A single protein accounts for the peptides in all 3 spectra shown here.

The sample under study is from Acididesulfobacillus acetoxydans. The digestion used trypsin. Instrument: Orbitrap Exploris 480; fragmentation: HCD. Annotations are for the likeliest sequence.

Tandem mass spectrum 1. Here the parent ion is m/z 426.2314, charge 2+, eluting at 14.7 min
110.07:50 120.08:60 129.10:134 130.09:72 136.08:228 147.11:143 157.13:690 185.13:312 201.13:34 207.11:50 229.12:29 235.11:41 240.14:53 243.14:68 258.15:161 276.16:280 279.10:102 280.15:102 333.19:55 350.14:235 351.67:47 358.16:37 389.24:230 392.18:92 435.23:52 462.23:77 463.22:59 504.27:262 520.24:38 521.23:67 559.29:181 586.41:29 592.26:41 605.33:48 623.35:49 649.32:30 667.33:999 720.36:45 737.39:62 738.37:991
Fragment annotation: 147.11 = y1; 276.16 = y2; 389.24 = y3; 504.27 = y4; 667.33 = y5; 738.37 = y6; 185.13 = b2; 463.22 = b4; 129.10 = y1-H2O; 130.09 = y1-NH3; 258.15 = y2-H2O; 649.32 = y5-H2O; 720.36 = y6-H2O; 157.13 = a2; 435.23 = a4; 201.13 = DI-CO internal; 207.11 = AY-CO internal; 229.12 = DI internal; 235.11 = AY internal; 243.14 = IE internal; 279.10 = YD internal; 350.14 = AYD internal; 358.16 = DIE internal; 392.18 = YDI internal; 521.23 = YDIE internal; 136.08 = Imm-Y
ID: LAYDIEK
Probability correct: 99%

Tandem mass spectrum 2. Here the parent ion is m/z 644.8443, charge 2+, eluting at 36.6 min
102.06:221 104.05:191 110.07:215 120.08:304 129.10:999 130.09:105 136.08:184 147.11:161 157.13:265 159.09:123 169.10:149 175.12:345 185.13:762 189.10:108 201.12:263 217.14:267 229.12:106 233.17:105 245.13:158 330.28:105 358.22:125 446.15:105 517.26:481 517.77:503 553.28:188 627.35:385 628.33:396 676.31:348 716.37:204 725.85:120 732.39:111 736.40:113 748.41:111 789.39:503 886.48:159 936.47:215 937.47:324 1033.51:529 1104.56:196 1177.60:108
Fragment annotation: 175.12 = y1; 676.31 = y5; 789.39 = y6; 936.47 = y7; 1033.51 = y8; 517.26 = y8(2+); 1104.56 = y9; 185.13 = b2; 157.13 = a2; 102.06 = Imm-E; 120.08 = Imm-F; 159.09 = Imm-W; 517.77 = y8(2+)+i
ID: LAAPFLEWADR
Probability correct: 99%

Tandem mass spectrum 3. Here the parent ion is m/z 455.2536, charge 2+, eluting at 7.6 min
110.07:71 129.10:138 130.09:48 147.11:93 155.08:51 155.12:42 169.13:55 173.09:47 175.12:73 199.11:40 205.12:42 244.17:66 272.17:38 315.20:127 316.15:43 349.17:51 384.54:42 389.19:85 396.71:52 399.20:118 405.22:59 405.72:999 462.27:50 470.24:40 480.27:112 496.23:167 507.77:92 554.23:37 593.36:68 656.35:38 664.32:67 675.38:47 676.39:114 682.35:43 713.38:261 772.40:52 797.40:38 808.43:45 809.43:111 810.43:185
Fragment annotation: 147.11 = y1; 315.20 = y3; 462.27 = y4; 656.35 = y6; 713.38 = y7; 810.43 = y8; 405.72 = y8(2+); 129.10 = y1-H2O; 130.09 = y1-NH3; 169.13 = a2; 155.08 = PG internal; 349.17 = PGGH internal; 496.23 = PGGHF internal; 110.07 = Imm-H
ID: VPGGHFPAK
Probability correct: 99%

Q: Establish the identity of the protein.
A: Sulfite reductase (NADPH) (DEACI_4027, A0A8S0WRB9).

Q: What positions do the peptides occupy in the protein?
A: VPGGHFPAK (28-36), LAYDIEK (127-133), LAAPFLEWADR (245-255).

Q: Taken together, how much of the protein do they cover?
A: 27 of 335 amino acid residues (8%).